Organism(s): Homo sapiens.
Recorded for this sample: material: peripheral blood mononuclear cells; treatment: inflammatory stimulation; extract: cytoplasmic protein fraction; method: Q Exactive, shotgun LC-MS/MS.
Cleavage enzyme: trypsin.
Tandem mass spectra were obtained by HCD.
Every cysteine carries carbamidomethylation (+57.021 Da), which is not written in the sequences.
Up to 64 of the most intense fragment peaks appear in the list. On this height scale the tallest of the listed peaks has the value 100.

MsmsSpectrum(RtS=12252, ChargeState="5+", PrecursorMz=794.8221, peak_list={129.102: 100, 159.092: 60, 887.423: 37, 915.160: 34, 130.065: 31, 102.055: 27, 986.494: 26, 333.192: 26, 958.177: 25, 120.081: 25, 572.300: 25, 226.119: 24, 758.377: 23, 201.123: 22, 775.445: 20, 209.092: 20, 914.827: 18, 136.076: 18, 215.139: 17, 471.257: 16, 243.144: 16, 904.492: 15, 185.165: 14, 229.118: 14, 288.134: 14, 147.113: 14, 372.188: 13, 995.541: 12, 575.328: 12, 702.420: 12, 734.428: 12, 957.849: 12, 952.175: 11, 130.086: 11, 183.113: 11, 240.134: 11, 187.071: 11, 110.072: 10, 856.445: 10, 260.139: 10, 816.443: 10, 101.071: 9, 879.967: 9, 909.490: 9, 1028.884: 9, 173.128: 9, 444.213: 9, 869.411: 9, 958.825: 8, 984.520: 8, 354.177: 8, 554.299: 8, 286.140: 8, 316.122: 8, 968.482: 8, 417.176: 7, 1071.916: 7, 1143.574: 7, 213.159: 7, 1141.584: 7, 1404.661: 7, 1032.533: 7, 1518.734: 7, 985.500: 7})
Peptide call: NKEVTWEVLEGEVEKEALKKIIEDQQESLNKWK, probability 0.99
Molecular formula: C177H285N45O58
Precursor error: +0.2 ppm
Share of listed intensity explained: 75%
Measured neutral mass: 3969.074 Da
Explained peaks: immonium Q = 101.07, immonium E = 102.06, y1-H2O+ = 129.10, y1-NH3+ = 130.09, y1+ = 147.11, immonium W = 159.09, internal-VT-CO = 173.13, internal-VT-H2O = 183.11, internal-VL-CO = 185.17, internal-EG = 187.07, internal-VT = 201.12, internal-VL = 213.16, b2-NH3+ = 226.12, internal-EV = 229.12, b2+ = 243.14, internal-TW-CO = 260.14, internal-GEV = 286.14, internal-TW = 288.13, y2+ = 333.19, b3-H2O+ = 354.18, b3+ = 372.19, internal-TWE = 417.18, b7++ = 444.21, b4+ = 471.26, b5-H2O+ = 554.30, b5+ = 572.30, y4+ = 575.33, b6+ = 758.38, y6+ = 775.45, b7-H2O+ = 869.41, y14++ = 879.97, b7+ = 887.42, y7+ = 904.49, y23+++ = 914.83, y23+++ 13C = 915.16, y24+++ = 957.85, y24+++ 13C = 958.18, b8-H2O+ = 968.48, b8+ = 986.49, y25+++ = 995.54, y8+ = 1032.53, y9-NH3+ = 1143.57, y11+ = 1404.66